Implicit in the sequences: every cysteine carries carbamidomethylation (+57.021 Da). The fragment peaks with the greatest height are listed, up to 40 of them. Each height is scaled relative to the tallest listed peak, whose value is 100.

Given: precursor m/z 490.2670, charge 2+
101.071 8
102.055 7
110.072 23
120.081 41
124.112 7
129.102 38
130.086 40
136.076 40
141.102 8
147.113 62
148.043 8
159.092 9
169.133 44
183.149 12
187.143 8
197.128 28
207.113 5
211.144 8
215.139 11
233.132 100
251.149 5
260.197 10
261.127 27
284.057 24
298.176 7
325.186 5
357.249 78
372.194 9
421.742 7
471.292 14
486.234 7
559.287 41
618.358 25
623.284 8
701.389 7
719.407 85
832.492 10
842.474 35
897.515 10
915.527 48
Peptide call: M(ox)LTFNPLK (confidence 0.99)
Formula: C45H74N10O12S
Precursor mass error: -1.4 ppm
Bond coverage: 7 of 7
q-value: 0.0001
Protein match: Mitogen-activated protein kinase 3 isoform X1 (mapk3, A0AC58IIH5)
Residues whose order the peaks leave open: none
Peak assignments:
233.13: a2
719.41: y6
357.25: y3
147.11: y1
120.08: imm(F)
559.29: b5-CH4SO
130.09: y1-NH3
129.10: y1-H2O
197.13: b2-CH4SO
261.13: b2
618.36: y5
471.29: y4
183.15: int PL-CO
215.14: int LT
832.49: y7
260.20: y2
187.14: int LT-CO
623.28: b5
211.14: int PL
298.18: b3-CH4SO
325.19: int NPL

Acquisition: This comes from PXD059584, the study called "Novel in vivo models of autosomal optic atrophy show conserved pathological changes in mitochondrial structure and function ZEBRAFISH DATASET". Sample: Danio rerio. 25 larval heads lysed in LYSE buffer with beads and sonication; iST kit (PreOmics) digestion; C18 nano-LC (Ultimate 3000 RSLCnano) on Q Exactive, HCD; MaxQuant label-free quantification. Experimental condition: material: larval heads. Protease for the digest: trypsin. Measurements were performed with Q Exactive as the instrument. Peaks come from MaxQuant's processed lists, in which most multiply charged fragments are given as 1+.